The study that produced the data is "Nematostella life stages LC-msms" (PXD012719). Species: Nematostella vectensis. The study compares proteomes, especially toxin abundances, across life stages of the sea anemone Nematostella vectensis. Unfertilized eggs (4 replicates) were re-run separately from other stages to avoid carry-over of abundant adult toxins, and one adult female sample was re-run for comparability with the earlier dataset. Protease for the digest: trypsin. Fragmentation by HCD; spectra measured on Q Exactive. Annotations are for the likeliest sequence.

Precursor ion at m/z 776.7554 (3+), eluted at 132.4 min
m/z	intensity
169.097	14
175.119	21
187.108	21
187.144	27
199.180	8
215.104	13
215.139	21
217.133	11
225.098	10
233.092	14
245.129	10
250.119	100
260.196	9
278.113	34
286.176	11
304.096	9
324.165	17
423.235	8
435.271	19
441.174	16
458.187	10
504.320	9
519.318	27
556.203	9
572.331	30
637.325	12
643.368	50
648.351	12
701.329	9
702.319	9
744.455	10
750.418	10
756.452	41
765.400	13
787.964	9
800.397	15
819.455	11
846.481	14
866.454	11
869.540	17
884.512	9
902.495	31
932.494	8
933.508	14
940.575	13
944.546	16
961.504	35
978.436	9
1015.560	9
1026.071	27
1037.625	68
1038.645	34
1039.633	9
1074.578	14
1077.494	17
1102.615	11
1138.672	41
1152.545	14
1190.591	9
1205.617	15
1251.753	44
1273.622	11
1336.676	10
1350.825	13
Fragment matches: 175.119 [y1 +R], 435.271 [y3 +FI], 572.331 [y4 +H], 643.368 [y5 +A], 756.452 [y6 +I], 869.540 [y7 +I], 940.575 [y8 +A], 1037.625 [y9 +P], 519.318 [y9++], 1138.672 [y10 +T], 1251.753 [y11 +I], 1350.825 [y12 +V], 744.455 [y13++ +H], 787.964 [y14++ +S], 944.546 [y17++ +DVV], 1026.071 [y18++ +Y], 278.113 [b2 +NY], 441.174 [b3 +Y], 556.203 [b4 +D], 978.436 [b8], 1077.494 [b9 +V], 1190.591 [b10 +I], 1273.622 [b11-H2O], 250.119 [a2], 169.097 [int PA], 187.108 [int VS], 187.144 [int IT-CO], 215.104 [int DV], 215.139 [int IT], 225.098 [int SH], 286.176 [int VVS], 324.165 [int VSH], 423.235 [int VVSH]
Top candidate: NYYDVVSHVITPAIIAHFIR
Conf.: near certain, 99%
PTMs: none; Calculated monoisotopic mass: 2327.2426 Da; Error: +0.7 ppm; Cleavages seen: 16 of 19; Neutral mass: 2327.244 Da; Stretches of unproven order: N1-Y2, F18-I19